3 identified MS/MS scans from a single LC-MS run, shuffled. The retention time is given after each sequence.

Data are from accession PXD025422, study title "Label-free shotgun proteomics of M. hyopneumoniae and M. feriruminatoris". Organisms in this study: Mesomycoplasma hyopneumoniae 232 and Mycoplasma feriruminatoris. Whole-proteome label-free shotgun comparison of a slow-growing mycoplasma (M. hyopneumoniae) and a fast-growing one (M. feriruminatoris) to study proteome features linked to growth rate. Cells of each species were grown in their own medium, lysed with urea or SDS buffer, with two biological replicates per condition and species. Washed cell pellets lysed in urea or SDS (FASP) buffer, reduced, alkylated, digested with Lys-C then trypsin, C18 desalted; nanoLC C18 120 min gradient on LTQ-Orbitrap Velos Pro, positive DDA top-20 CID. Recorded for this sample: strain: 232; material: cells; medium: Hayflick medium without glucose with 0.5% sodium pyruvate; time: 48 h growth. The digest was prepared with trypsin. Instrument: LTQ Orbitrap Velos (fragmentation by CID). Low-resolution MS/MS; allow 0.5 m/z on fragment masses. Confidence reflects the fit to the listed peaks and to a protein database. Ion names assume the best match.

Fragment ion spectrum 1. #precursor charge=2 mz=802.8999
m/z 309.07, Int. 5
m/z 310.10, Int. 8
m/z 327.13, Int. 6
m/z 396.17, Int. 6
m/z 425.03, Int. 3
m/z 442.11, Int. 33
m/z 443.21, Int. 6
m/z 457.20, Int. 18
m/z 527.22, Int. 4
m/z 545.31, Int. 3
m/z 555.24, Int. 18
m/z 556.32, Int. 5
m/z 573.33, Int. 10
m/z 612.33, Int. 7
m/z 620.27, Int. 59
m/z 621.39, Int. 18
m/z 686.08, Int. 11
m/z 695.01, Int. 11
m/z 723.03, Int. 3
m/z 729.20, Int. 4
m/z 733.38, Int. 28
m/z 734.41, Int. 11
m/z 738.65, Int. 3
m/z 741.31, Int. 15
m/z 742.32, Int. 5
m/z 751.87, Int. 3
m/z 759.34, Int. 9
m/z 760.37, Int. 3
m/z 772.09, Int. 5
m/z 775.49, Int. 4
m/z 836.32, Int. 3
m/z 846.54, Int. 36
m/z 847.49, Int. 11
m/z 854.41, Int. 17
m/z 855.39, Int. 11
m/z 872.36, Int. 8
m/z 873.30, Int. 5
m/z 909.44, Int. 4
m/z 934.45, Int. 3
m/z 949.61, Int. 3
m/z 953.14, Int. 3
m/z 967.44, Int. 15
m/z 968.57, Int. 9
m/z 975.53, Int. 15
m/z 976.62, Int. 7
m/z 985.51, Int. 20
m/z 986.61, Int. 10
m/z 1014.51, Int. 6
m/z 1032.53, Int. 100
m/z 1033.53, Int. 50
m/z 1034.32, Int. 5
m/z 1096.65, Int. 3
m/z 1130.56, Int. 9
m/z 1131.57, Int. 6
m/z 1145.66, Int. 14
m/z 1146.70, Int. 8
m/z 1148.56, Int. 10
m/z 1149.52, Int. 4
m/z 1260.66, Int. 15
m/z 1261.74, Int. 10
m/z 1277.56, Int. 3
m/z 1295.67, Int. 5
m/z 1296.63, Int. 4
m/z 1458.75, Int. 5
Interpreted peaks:
310.10	y2+ +YK
457.20	y3+ +F
620.27	y4+ +Y
733.38	y5+ +L
846.54	y6+ +L
975.53	y7+ +E
1032.53	y8+ +G
1145.66	y9+ +L
1260.66	y10+ +D
695.01	y11++ +Q
759.34	b7+
872.36	b8+ +L
985.51	b9+ +L
1148.56	b10+ +Y
1295.67	b11+ +F
1014.51	y8-H2O+
686.08	y11-H2O++
327.13	b3-H2O+
442.11	b4-H2O+
555.24	b5-H2O+
612.33	b6-H2O+
741.31	b7-H2O+
854.41	b8-H2O+
967.44	b9-H2O+
1130.56	b10-H2O+
1277.56	b11-H2O+
545.31	a5+
573.33	b5+ or y9++
621.39	y4+ M+1
734.41	y5+ M+1
760.37	b7+ M+1
847.49	y6+ M+1
873.30	b8+ M+1
968.57	b9-H2O+ M+1
976.62	y7+ M+1
986.61	b9+ M+1
1033.53	y8+ M+1
1146.70	y9+ M+1
1149.52	b10+ M+1
1261.74	y10+ M+1
1296.63	b11+ M+1
Candidate: ESQDLGELLYFYK (0.99)
RT: 97.0 min

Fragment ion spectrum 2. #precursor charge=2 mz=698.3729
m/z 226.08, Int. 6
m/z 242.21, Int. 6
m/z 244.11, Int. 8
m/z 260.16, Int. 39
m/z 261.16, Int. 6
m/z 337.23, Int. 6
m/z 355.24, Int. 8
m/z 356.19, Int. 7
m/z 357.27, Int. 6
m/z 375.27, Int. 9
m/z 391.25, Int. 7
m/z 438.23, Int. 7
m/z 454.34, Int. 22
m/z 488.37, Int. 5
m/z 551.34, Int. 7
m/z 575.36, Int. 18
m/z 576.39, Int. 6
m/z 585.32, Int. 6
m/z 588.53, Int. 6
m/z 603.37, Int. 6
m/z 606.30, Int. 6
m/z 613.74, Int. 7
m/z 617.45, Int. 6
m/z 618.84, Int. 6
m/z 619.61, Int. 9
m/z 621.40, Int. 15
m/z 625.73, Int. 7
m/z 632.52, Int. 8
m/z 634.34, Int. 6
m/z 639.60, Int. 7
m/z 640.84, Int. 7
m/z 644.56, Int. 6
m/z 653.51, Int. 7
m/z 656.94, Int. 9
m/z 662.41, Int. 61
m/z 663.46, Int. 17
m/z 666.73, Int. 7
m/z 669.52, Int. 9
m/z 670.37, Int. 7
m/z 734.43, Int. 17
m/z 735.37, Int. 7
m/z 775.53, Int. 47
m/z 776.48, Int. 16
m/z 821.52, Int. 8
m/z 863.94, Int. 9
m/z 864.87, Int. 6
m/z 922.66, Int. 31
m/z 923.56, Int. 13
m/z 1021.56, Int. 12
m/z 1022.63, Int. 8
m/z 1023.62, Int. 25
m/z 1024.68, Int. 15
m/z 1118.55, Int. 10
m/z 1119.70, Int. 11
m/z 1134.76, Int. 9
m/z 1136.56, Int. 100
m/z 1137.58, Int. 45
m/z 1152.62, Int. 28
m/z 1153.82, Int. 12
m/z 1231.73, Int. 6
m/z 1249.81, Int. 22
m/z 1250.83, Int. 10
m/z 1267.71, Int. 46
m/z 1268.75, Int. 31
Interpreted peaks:
260.16	y2+ +LK
375.27	y3+ +D
488.37	y4+ +I
575.36	y5+ +S
662.41	y6+ +S
775.53	y7+ +L
922.66	y8+ +F
1023.62	y9+ +T
1152.62	y10+ +E
1267.71	y11+ +D
634.34	y11++
244.11	b2+ +KD
621.40	b5+ +ETF
734.43	b6+ +L
821.52	b7+ +S
1021.56	b9+ +SI
1136.56	b10+ +D
1249.81	b11+ +L
242.21	y2-H2O+
226.08	b2-H2O+
355.24	b3-H2O+
603.37	b5-H2O+
1118.55	b10-H2O+
1231.73	b11-H2O+
576.39	y5+ M+1
663.46	y6+ M+1
735.37	b6+ M+1
776.48	y7+ M+1
923.56	y8+ M+1
1022.63	b9+ M+1
1024.68	y9+ M+1
1137.58	b10+ M+1
1153.82	y10+ M+1
1250.83	b11+ M+1
1268.75	y11+ M+1
Candidate: KDETFLSSIDLK (0.99)
RT: 74.9 min

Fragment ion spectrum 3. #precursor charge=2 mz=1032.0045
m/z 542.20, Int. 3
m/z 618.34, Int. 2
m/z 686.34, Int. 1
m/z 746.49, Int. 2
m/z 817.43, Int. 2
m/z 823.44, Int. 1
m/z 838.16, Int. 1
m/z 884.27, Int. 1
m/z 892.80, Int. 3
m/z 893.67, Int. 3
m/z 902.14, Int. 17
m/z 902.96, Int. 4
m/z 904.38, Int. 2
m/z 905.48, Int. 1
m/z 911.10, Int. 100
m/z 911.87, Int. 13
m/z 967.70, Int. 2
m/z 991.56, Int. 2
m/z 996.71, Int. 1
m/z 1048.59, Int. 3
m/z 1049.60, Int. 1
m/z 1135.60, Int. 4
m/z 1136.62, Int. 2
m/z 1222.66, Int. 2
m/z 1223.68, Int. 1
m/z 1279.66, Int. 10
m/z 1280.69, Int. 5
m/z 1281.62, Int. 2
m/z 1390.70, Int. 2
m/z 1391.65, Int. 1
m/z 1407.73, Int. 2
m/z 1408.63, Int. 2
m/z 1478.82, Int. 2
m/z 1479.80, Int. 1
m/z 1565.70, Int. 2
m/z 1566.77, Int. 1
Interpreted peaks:
746.49	y6+
817.43	y7+ +A
904.38	y8+ +S
991.56	y9+ +S
1048.59	y10+ +G
1135.60	y11+ +S
1222.66	y12+ +S
1279.66	y13+ +G
1407.73	y14+ +Q
1478.82	y15+ +A
911.10	y19++
902.14	y19-H2O++
823.44	b9-H2O+
905.48	y8+ M+1
1049.60	y10+ M+1
1136.62	y11+ M+1
1223.68	y12+ M+1
1280.69	y13+ M+1
1408.63	y14+ M+1
1479.80	y15+ M+1
Candidate: ELPGTSAQGSSGSSAQTEQIK (0.99)
RT: 40.2 min